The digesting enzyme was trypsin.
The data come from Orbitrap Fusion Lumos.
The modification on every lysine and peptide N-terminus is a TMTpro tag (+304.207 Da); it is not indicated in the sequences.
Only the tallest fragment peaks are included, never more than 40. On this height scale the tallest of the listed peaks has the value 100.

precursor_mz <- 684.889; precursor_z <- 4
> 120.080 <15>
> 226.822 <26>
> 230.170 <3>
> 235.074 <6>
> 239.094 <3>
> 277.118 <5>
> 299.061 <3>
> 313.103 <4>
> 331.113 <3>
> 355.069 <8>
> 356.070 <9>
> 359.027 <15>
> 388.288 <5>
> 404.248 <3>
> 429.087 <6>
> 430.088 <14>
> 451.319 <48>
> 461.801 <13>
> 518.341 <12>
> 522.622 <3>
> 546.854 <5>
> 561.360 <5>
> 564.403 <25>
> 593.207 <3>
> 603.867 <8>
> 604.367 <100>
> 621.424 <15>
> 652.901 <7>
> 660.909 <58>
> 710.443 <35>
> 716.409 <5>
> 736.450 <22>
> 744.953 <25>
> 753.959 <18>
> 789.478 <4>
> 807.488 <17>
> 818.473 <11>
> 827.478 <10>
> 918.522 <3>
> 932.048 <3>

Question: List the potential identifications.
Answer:
* KNAIGDIVSM(ox)FEAN(deam)GLK [0.99]

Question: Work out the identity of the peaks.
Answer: imm(F) = 120.080, internal SM(ox) = 235.074, internal FE = 277.118, y5++ = 404.248, y1 = 451.319, b3++ = 461.801, b4++ = 518.341, b5++ = 546.854, y2 = 564.403, b6++ = 604.367, y3 = 621.424, b7++ = 660.909, b8++ = 710.443, y4 = 736.450, b9-H2O++ = 744.953, b9++ = 753.959, y5 = 807.488, b10-H2O++ = 818.473, b10++ = 827.478, y6-H2O = 918.522

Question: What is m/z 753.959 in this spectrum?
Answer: Peak m/z 753.959 -> b9++: the first 9 residues (KNAIGDIVS), charge 2+.